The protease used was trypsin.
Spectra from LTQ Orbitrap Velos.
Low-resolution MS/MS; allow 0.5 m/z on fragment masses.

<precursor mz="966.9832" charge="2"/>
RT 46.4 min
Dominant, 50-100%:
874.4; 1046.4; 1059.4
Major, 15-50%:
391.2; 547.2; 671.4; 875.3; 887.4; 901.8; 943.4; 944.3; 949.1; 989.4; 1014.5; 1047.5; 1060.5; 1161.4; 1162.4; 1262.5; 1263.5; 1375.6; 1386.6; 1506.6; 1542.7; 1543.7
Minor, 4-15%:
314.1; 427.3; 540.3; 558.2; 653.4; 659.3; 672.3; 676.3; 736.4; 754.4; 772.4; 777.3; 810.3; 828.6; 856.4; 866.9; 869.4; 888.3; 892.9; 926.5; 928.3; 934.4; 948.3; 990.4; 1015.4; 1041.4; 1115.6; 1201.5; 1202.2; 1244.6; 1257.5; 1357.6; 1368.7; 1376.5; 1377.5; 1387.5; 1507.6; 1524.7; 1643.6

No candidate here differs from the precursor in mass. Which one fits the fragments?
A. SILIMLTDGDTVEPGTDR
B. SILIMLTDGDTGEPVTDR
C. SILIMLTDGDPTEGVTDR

C, i.e. SILIMLTDGDPTEGVTDR.

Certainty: 0.99
Ion assignments: 314.1 -> b3, 391.2 -> y3, 427.3 -> b4, 540.3 -> b5-18, 547.2 -> y5, 558.2 -> b5, 653.4 -> b6-18, 659.3 -> y6-17, 671.4 -> b6, 672.3 -> b6 13C, 676.3 -> y6, 754.4 -> b7-18, 772.4 -> b7, 777.3 -> y7, 810.3 -> y15(2+), 856.4 -> y8-18, 866.9 -> y16(2+), 869.4 -> b8-18, 874.4 -> y8, 875.3 -> y8 13C, 887.4 -> b8, 888.3 -> b8 13C, 926.5 -> b9-18, 989.4 -> y9, 990.4 -> y9 13C, 1041.4 -> b10-18, 1046.4 -> y10, 1047.5 -> y10 13C, 1059.4 -> b10, 1060.5 -> b10 13C, 1161.4 -> y11, 1162.4 -> y11 13C, 1244.6 -> y12-18, 1257.5 -> b12, 1262.5 -> y12, 1263.5 -> y12 13C, 1357.6 -> y13-18, 1368.7 -> b13-18, 1375.6 -> y13, 1376.5 -> y13 13C, 1386.6 -> b13, 1387.5 -> b13 13C, 1506.6 -> y14, 1507.6 -> y14 13C, 1524.7 -> b15-18, 1542.7 -> b15, 1543.7 -> b15 13C, 1643.6 -> b16